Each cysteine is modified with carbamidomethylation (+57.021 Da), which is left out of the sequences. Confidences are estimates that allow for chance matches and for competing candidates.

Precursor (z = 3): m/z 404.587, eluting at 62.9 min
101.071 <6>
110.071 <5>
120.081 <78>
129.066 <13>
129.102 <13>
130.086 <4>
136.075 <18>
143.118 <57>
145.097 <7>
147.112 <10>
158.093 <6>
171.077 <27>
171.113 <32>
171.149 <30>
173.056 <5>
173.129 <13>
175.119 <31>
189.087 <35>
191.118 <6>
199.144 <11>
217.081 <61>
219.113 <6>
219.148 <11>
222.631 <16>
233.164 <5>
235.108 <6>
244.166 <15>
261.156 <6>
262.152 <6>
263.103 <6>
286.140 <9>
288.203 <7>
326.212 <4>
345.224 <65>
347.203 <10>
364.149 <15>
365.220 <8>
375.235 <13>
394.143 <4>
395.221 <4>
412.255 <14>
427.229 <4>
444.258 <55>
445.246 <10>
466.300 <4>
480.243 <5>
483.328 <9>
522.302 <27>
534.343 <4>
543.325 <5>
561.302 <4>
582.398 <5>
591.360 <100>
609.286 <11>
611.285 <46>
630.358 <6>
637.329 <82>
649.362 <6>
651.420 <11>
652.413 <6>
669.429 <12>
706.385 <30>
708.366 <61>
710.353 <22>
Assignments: 101.07 = imm Q, 158.09 = y_1-NH3, 175.12 = y_1, 222.63 = y_4^2, 233.16 = b_4-H2O^2, 326.21 = b_6-H2O^2, 347.20 = y_3, 365.22 = y_7^2, 427.23 = y_4-NH3, 444.26 = y_4, 466.30 = b_4-NH3, 483.33 = b_4, 543.33 = y_5, 582.40 = b_5, 630.36 = y_6, 651.42 = b_6-H2O, 669.43 = b_6
Ranking:
#1 KLLQVSVPTAR [very high, 99%]
Chemical formula: C54H98N16O15
Explained intensity: 16%
Bonds covered: 6 of 10
Order not shown by the fragments: K1-Q4, T9-A10

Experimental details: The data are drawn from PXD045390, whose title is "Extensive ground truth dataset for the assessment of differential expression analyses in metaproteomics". Protease: trypsin. Precursors were fragmented using HCD; instrument: Orbitrap Exploris 480.